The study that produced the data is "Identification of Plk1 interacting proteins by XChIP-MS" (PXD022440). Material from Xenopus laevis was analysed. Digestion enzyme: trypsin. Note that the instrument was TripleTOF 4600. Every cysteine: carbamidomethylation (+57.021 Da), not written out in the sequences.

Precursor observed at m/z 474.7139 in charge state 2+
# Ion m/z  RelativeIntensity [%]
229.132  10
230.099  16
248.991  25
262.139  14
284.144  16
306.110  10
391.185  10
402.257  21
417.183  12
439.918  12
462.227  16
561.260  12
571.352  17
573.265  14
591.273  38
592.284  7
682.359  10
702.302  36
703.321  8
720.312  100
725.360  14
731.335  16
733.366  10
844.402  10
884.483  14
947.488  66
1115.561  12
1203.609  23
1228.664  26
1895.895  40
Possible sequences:
* DLEEAEDK: 0.99
PTMs: none
Chemical formula: C38H61N9O19
Calculated monoisotopic mass: 947.4084 Da
Matched intensity: 36%
Peak labels: 262.139 -> y2 | 391.185 -> y3 | 462.227 -> y4 | 573.265 -> y5-H2O | 591.273 -> y5 | 702.302 -> y6-H2O | 720.312 -> y6